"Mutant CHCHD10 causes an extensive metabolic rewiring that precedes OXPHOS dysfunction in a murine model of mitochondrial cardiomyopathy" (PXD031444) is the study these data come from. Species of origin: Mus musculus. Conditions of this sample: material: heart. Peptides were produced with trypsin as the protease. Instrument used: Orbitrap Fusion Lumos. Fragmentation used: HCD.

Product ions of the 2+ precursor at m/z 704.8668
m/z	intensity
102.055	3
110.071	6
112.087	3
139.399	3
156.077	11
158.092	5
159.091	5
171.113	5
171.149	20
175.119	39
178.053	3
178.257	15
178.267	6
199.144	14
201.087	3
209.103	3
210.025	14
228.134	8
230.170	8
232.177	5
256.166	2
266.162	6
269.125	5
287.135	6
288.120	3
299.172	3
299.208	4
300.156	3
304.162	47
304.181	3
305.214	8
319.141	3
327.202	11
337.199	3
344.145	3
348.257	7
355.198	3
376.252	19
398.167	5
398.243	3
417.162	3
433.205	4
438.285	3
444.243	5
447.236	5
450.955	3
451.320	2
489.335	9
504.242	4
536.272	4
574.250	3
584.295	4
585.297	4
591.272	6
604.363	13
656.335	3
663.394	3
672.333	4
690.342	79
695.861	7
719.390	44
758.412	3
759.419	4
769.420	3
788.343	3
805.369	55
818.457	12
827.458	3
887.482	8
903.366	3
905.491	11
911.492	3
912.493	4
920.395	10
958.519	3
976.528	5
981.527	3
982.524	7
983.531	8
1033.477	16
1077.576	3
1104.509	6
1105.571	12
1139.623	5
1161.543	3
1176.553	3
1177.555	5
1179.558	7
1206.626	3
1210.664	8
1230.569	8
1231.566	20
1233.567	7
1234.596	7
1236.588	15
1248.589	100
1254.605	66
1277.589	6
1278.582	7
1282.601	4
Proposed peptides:
  [TMTpro]-ALDDVSAEER	0.99
Mods: a TMTpro tag on the N-terminus
Molecular formula: C52[13C]7H98N14[15N]2O23
Calculated monoisotopic mass: 1407.7166 Da
Precursor error: +1.7 ppm
Protein match: Obscurin (Obscn, A2AAJ9)
Precursor neutral mass: 1407.719 Da
Assigned peaks:
* 102.055 = immonium E
* 112.087 = immonium R-NH3
* 158.092 = y1-NH3
* 175.119 = y1
* 201.087 = internal AE
* 287.135 = y2-NH3
* 288.120 = internal SAE
* 304.162 = y2
* 305.214 = tag ion
* 344.145 = internal LDD
* 348.257 = a1
* 376.252 = b1
* 417.162 = internal DDVS
* 433.205 = y3
* 489.335 = b2
* 504.242 = y4
* 574.250 = y5-NH3
* 591.272 = y5
* 604.363 = b3
* 672.333 = y6-H2O
* 690.342 = y6
* 695.861 = parent-H2O^2
* 719.390 = b4
* 788.343 = y7-NH3
* 805.369 = y7
* 818.457 = b5
* 887.482 = b6-H2O
* 903.366 = y8-NH3
* 905.491 = b6
* 920.395 = y8
* 958.519 = b7-H2O
* 976.528 = b7
* 1033.477 = y9
* 1077.576 = a8
* 1105.571 = b8